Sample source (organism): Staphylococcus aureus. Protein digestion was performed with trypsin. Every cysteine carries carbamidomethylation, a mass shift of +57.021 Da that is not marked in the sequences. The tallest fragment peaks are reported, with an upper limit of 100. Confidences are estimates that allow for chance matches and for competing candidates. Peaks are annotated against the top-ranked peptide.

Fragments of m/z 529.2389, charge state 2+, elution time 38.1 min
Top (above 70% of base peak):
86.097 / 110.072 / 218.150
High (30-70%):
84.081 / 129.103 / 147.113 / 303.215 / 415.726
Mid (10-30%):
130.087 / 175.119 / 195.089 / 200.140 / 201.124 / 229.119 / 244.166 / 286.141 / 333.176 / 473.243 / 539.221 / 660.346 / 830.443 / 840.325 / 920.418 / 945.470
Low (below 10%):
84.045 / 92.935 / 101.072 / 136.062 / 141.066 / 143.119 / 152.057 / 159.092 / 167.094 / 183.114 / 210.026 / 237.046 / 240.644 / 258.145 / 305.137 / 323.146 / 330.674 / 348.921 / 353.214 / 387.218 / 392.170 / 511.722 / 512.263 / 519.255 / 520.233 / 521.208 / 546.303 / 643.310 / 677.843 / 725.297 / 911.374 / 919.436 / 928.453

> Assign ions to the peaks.
y1+ +K 147.113
y2+ +A 218.150
y3+ +N(+0.98) 333.176
y4+ +W 519.255
y8+ 920.418
b2+ +HG 195.089
b3+ +Q 323.146
b5+ +SE 539.221
b6+ +W 725.297
b7+ +N(+0.98) 840.325
b8+ +A 911.374
y1-H2O+ 129.103
y1-NH3+ 130.087
y2-H2O+ 200.140
y2-NH3+ 201.124
b3-H2O+ 305.137
b4-H2O+ 392.170
b5-H2O+ 521.208
a2+ 167.094
precursor-H2O++ 520.233
imm. E-H2O 84.045
imm. K-NH3 84.081
imm. Q 101.072
imm. H 110.072
imm. W 159.092

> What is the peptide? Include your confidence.
HGQSEWN(+0.98)AK - confident

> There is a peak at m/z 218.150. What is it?
The peak at m/z 218.150 belongs to y2+, i.e. the last 2 residues (AK), charge 1+.